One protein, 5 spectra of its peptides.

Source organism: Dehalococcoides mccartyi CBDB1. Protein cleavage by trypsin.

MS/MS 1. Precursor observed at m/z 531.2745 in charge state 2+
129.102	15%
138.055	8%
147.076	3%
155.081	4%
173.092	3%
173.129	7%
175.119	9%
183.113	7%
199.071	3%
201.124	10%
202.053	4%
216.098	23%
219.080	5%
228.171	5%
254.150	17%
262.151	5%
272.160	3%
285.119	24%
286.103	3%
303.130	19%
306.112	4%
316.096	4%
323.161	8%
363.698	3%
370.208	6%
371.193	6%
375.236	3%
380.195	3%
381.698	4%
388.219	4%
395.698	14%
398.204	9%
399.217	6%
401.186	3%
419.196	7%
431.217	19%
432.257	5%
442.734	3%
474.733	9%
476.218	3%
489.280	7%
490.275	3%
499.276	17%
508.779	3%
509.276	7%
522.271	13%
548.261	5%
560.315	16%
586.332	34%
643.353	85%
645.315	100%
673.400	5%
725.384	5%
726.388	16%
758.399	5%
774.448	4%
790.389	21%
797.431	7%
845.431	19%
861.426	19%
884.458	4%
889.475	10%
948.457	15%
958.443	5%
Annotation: 175.12 [y1]; 262.15 [y2]; 375.24 [y3]; 432.26 [y4]; 489.28 [y5]; 586.33 [y6]; 643.35 [y7]; 790.39 [y8]; 395.70 [y8^2]; 861.43 [y9]; 431.22 [y9^2]; 948.46 [y10]; 474.73 [y10^2]; 201.12 [b2]; 272.16 [b3]; 419.20 [b4]; 476.22 [b5]; 726.39 [y8-64]; 363.70 [y8-64^2]; 797.43 [y9-64]; 399.22 [y9-64^2]; 884.46 [y10-64]; 442.73 [y10-64^2]; 183.11 [b2-18]; 254.15 [b3-18]; 401.19 [b4-18]; 509.28 [b6-64]; 173.13 [a2]; 499.28 [precursor-64^2]; 522.27 [precursor-18^2]; 155.08 [internal GP]; 219.08 [internal AM(ox)]; 306.11 [internal SAM(ox)]
First choice: LSAM(ox)GPGGLSR
Chance of being right: 99%
Competing matches: none

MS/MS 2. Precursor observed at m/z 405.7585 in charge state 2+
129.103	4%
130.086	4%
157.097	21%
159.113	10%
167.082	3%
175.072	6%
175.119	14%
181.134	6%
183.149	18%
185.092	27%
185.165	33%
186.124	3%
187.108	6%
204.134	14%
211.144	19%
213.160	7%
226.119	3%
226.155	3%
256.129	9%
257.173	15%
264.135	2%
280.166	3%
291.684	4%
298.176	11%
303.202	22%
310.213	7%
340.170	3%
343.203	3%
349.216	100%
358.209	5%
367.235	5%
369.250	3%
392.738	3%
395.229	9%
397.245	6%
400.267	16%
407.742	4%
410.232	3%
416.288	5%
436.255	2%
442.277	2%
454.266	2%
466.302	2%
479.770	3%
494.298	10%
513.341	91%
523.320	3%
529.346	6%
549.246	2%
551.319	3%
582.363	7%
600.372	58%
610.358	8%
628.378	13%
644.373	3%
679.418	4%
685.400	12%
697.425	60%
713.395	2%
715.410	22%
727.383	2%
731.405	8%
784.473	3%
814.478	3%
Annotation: 204.13 [y2]; 303.20 [y3]; 416.29 [y4]; 513.34 [y5]; 257.17 [y5^2]; 600.37 [y6]; 697.43 [y7]; 349.22 [y7^2]; 211.14 [b2]; 298.18 [b3]; 395.23 [b4]; 129.10 [y1-18]; 130.09 [y1-17]; 186.12 [y2-18]; 187.11 [y2-17]; 582.36 [y6-18]; 291.68 [y6-18^2]; 679.42 [y7-18]; 280.17 [b3-18]; 183.15 [a2]; 367.24 [a4]; 397.25 [precursor-17^2]; 157.10 [internal VG]; 167.08 [internal PS-18]; 185.09 [internal PS]; 185.17 [internal IV-28]; 213.16 [internal IV]; 310.21 [internal PIV]; 494.30 [internal PSPIV]; 551.32 [internal PSPIVG]
First choice: LPSPIVGK
Chance of being right: 99%
Competing matches: none

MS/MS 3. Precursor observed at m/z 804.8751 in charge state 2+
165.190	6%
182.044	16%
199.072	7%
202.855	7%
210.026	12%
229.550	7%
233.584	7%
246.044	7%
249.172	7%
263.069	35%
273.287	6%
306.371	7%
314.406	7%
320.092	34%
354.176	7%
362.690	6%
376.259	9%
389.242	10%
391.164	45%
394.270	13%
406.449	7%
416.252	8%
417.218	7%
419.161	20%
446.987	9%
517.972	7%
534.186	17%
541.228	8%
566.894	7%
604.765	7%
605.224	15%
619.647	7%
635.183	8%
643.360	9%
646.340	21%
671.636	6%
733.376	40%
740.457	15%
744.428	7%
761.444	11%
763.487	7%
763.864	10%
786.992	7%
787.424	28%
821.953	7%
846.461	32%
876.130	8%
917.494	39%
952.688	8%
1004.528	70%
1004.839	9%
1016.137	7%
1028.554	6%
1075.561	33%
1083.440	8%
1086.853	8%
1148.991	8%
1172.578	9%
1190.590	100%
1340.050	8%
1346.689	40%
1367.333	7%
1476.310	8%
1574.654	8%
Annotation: 389.24 [y3]; 646.34 [y6]; 733.38 [y7]; 846.46 [y8]; 917.49 [y9]; 1004.53 [y10]; 1075.56 [y11]; 1190.59 [y12]; 1346.69 [y14]; 263.07 [b2]; 320.09 [b3]; 419.16 [b4]; 534.19 [b5]; 605.22 [b6]; 1172.58 [y12-18]; 199.07 [b2-64]; 541.23 [b6-64]; 391.16 [a4]
First choice: DM(ox)GVDASALSGAELEK
Chance of being right: 99%
Competing matches: none

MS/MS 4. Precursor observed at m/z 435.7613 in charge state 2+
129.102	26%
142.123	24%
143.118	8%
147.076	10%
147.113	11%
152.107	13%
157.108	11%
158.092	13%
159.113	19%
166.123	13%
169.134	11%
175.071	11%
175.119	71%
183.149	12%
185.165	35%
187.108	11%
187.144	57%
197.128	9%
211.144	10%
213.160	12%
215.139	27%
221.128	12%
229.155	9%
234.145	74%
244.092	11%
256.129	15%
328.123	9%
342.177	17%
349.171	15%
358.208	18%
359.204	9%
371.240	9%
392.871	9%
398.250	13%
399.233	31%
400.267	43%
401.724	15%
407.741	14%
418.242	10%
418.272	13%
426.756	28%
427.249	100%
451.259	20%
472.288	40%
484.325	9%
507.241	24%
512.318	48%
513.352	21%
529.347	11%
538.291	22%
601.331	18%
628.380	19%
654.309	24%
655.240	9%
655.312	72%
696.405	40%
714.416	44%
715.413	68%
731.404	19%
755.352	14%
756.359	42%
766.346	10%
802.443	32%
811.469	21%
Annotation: 175.12 [y1]; 359.20 [y3]; 472.29 [y4]; 601.33 [y5]; 714.42 [y6]; 399.23 [b3]; 512.32 [b4]; 696.41 [b6]; 157.11 [y1-18]; 158.09 [y1-17]; 342.18 [y3-17]; 371.24 [a3]; 484.33 [a4]; 426.76 [precursor-18^2]; 427.25 [precursor-17^2]
First choice: RLELPSR
Chance of being right: 95%
Competing matches: none

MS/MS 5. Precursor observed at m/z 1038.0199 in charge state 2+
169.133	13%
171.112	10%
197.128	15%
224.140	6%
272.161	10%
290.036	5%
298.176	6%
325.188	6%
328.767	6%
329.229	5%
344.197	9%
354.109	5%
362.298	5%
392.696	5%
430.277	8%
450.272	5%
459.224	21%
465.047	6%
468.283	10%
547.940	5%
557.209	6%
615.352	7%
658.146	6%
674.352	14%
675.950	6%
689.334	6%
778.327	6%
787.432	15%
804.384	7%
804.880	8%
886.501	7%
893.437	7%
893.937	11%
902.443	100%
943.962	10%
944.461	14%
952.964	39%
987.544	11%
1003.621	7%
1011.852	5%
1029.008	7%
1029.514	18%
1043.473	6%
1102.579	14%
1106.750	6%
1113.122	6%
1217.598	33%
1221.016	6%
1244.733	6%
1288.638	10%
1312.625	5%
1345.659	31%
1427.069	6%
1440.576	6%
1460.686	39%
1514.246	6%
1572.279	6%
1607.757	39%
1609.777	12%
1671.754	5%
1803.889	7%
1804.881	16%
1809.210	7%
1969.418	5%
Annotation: 430.28 [y4]; 674.35 [y6]; 787.43 [y7]; 886.50 [y8]; 987.54 [y9]; 1102.58 [y10]; 1217.60 [y11]; 1288.64 [y12]; 1345.66 [y13]; 1460.69 [y14]; 1607.76 [y15]; 804.38 [y15^2]; 1803.89 [y17]; 902.44 [y17^2]; 952.96 [y18^2]; 171.11 [b2]; 272.16 [b3]; 468.28 [b5]; 615.35 [b6]; 893.44 [y17-18^2]; 893.94 [y17-17^2]; 943.96 [y18-18^2]; 944.46 [y18-17^2]; 450.27 [b5-18]; 1029.01 [precursor-18^2]; 1029.51 [precursor-17^2]; 169.13 [internal PV-28]; 197.13 [internal PV]; 298.18 [internal TPV]; 344.20 [internal PVF]; 459.22 [internal PVFD]; 804.88 [y15^2+i]
First choice: VATPVFDGADDTVIEDALAR
Chance of being right: 99%
Competing matches: none

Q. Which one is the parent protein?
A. DNA-directed RNA polymerase subunit beta (rpoB, Q3ZX01).

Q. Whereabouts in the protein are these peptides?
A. RLELPSR (290-296), LSAMGPGGLSR (414-424), VATPVFDGADDTVIEDALAR (956-975), DMGVDASALSGAELEK (1035-1050), LPSPIVGK (1061-1068).

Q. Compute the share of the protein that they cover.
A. covered=62; length=1273 residues; coverage=5%